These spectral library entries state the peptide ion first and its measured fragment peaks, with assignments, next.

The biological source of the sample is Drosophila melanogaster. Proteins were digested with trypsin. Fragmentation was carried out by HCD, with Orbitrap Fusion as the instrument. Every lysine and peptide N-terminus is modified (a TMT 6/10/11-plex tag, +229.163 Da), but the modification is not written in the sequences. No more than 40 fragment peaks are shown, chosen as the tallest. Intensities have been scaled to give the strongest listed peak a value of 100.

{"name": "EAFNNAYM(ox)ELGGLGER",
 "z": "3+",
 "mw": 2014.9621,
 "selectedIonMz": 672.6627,
 "masses": [588.311, 691.362, 805.405, 452.201, 370.229, 136.076, 430.250, 876.443, 230.170, 273.212, 701.395, 381.164, 577.319, 913.475, 830.438, 376.276, 780.446, 652.387, 523.345, 120.081, 175.119, 1077.541, 403.206, 359.213, 1076.538, 964.567, 893.530, 438.724, 531.289, 848.448, 537.291, 230.081, 361.183, 801.432, 777.410, 463.308, 763.418, 277.085, 1040.509, 248.181],
 "heights": [100, 89, 77, 76, 71, 70, 70, 69, 54, 54, 53, 52, 52, 49, 46, 44, 40, 38, 35, 34, 29, 26, 26, 24, 24, 22, 20, 19, 18, 17, 17, 15, 15, 15, 15, 14, 14, 14, 13, 13],
 "annotation": ["y6", "b4", "b5", "", "", "immonium Y", "b2", "b6", "intact tag", "", "y7", "", "b3", "y9-CH4SO", "y8", "", "", "", "", "immonium F", "y1", "y10-CH4SO 13C", "", "b1", "y10-CH4SO", "", "", "", "y5", "a6", "", "", "y3", "", "a5", "", "", "M(ox)E internal", "", ""]}
Assignment confidence: 99%

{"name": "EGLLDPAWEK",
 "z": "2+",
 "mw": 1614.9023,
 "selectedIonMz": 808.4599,
 "masses": [859.488, 757.429, 230.170, 376.275, 691.398, 248.181, 529.318, 359.213, 505.318, 642.402, 501.323, 416.234, 925.520, 1458.783, 974.515, 331.218, 1460.790, 614.407, 762.434, 702.361, 188.160, 1257.706, 704.369, 1457.783, 159.092, 176.160, 897.526, 175.119, 1087.598, 484.219, 1111.597, 756.428, 739.419, 701.361, 841.477, 1240.640, 685.445, 186.153, 1386.746, 759.423],
 "heights": [100, 98, 60, 32, 18, 18, 17, 17, 16, 13, 10, 9, 8, 8, 8, 7, 6, 6, 5, 5, 4, 4, 4, 4, 3, 3, 3, 3, 3, 3, 3, 3, 3, 3, 3, 3, 3, 3, 3, 3],
 "annotation": ["y5", "b5", "intact tag", "y1", "y3", "", "b3", "b1", "y2", "b4", "a3", "b2", "b7", "", "y6", "a1", "", "a4", "y4", "", "", "y9", "", "", "immonium W", "", "a7", "", "y7", "PAWE internal", "b8", "", "b5-H2O", "", "y5-H2O", "b9", "", "", "", ""]}
Assignment confidence: 99%

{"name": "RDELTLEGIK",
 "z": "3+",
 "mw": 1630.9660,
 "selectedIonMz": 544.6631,
 "masses": [546.382, 376.276, 675.426, 315.674, 422.740, 251.153, 230.171, 413.735, 465.285, 408.743, 738.932, 572.315, 613.316, 737.929, 479.283, 788.510, 301.677, 489.361, 657.415, 529.807, 400.728, 844.475, 827.447, 726.400, 538.661, 826.465, 215.161, 358.219, 1143.624, 809.438, 372.216, 737.429, 800.449, 929.564, 630.342, 443.272, 529.988, 187.144, 889.558, 743.427],
 "heights": [100, 88, 64, 42, 34, 26, 26, 25, 25, 25, 25, 24, 22, 22, 20, 20, 20, 19, 18, 17, 16, 16, 16, 16, 15, 12, 11, 11, 11, 10, 10, 10, 9, 9, 9, 8, 8, 7, 7, 7],
 "annotation": ["y3", "y1", "y4", "b3++", "b5++", "b2++", "intact tag", "b5-H2O++", "", "", "", "b8++", "b3-NH3", "", "b6++", "y5", "", "y2", "y4-H2O", "", "", "b5", "b5-NH3", "b4-NH3", "precursor-H2O+++", "b5-H2O", "", "", "b8", "", "b4++", "", "", "", "b3", "", "", "", "y6", "b4"]}
Assignment confidence: 99%

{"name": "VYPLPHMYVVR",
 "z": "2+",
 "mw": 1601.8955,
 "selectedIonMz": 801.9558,
 "masses": [230.170, 329.239, 1111.609, 301.244, 702.439, 492.302, 468.779, 1274.672, 901.472, 1445.779, 235.119, 175.119, 1444.778, 1447.787, 628.292, 534.299, 464.307, 529.223, 366.159, 674.444, 884.446, 207.124, 727.360, 1373.741, 667.360, 739.360, 615.831, 589.355, 454.782, 1014.556, 536.319, 188.160, 838.429, 576.297, 328.254, 460.165, 936.552, 295.181, 804.419, 1094.583],
 "heights": [100, 82, 68, 58, 55, 51, 42, 42, 39, 37, 28, 23, 22, 20, 16, 15, 15, 14, 12, 12, 11, 11, 10, 10, 9, 9, 9, 8, 8, 7, 7, 7, 6, 6, 6, 6, 6, 6, 5, 5],
 "annotation": ["intact tag", "b1", "y9", "a1", "b4", "b2", "b6++", "y10", "y7", "", "PH internal", "y1", "", "", "PHMYV internal", "b7++", "a2", "PHMY internal", "PHM internal", "a4", "y7-NH3", "PH-CO internal", "PHMYVV internal", "", "y5", "PLPHMY internal", "b8++", "b3", "", "y8", "y4", "", "", "PLPHM internal", "", "", "b6", "", "y6", "y9-NH3"]}
Assignment confidence: 99%